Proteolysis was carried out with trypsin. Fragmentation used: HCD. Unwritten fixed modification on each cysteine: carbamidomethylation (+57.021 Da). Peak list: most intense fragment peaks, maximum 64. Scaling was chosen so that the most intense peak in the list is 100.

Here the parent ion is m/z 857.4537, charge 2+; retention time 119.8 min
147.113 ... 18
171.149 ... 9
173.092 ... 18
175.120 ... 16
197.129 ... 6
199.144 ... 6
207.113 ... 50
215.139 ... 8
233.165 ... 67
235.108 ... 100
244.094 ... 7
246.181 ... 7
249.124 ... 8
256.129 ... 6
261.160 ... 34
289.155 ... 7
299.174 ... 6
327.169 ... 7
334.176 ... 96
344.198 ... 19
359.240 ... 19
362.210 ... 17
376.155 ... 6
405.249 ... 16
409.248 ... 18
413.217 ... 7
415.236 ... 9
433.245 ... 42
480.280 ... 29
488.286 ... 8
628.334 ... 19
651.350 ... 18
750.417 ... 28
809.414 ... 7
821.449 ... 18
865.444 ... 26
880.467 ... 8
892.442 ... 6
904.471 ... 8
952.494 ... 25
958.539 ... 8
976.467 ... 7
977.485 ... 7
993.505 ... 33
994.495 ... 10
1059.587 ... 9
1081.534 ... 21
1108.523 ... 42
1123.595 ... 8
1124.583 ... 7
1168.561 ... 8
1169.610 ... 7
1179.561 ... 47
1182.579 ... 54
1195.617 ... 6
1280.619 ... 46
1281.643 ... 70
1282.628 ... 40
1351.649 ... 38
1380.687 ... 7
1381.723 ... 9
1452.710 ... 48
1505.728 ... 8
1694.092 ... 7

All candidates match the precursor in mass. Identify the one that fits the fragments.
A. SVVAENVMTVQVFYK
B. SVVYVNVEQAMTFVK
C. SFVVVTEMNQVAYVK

Answer: C
Matching the b and y ions to the spectrum gives 1 for A, 2 for B and 12 for C.

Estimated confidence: 90%
Fragment ions: y1 147.11 | y2 246.18 | y3 409.25 | y4 480.28 | y7 821.45 | y8 952.49 | y9 1081.53 | y10 1182.58 | y11 1281.64 | b2 235.11 | b3 334.18 | b4 433.25 | b4-18 415.24 | a2 207.11 | a4 405.25 | int(VV-28) 171.15 | int(VV) 199.14 | int(NQVA) 413.22
Likely interfering peptide: FLTATADQDVYEALR (2+), giving y1 175.12 | b2 261.16 | y3 359.24 | b3 362.21 | y4 488.29 | y5 651.35 | y6 750.42 | y7 865.44 | y8 993.51 | y9 1108.52 | y10 1179.56 | y11 1280.62 | y12 1351.65